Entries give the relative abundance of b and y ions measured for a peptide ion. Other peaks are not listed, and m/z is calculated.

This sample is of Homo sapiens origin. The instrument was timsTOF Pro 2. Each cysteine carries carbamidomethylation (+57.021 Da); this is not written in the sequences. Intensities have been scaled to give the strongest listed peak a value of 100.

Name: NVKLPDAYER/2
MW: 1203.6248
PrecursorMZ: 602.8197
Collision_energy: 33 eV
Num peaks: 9
304.162 27 y2
342.214 48 b3
455.298 50 b4
538.262 41 y4
653.289 35 y5
667.377 40 b6
750.342 100 y6
863.426 61 y7
991.521 65 y8

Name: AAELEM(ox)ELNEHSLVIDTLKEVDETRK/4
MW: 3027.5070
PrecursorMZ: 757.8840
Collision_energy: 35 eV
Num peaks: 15
272.124 96 b3
385.208 78 b4
438.725 53 y7^2
514.251 79 b5
533.304 68 y4
609.838 82 y10^2
648.331 96 y5
685.798 22 b12^2
723.894 100 y12^2
747.400 55 y6
876.442 58 y7
1004.537 51 y8
1258.139 72 y21^2
1322.660 65 y22^2
1446.780 35 y12

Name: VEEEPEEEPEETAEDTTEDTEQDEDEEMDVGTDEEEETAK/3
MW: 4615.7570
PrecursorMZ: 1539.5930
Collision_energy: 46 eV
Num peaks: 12
358.161 96 b3
487.203 96 b4
713.299 61 b6
856.346 100 y15^2
950.395 51 y8
971.384 64 b8
1108.464 49 y10
1272.482 86 y22^2
1322.559 30 y12
1326.522 43 b11
1495.565 82 y26^2
1595.605 16 y28^2

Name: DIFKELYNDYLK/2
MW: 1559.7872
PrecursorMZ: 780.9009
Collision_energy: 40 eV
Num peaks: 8
538.287 57 y4
633.324 100 b5
746.408 50 b6
815.393 72 y6
1057.520 70 y8
1138.542 75 b9
1185.615 44 y9
1445.767 62 y11

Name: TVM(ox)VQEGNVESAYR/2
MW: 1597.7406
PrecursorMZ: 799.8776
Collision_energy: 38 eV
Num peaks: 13
348.159 83 b3
447.227 54 b4
496.251 40 y4
575.286 88 b5
625.294 48 y5
704.328 100 b6
895.427 36 y8
974.461 39 b9
1024.469 45 y9
1103.504 83 b10
1152.528 51 y10
1251.596 43 y11
1424.636 29 b13

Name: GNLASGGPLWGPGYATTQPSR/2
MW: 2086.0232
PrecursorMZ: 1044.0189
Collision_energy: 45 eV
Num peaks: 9
359.204 75 y3
487.262 81 y4
588.310 75 y5
689.358 100 y6
760.395 54 y7
767.405 49 b9
1010.505 89 b11
1077.532 85 y10
1134.554 67 y11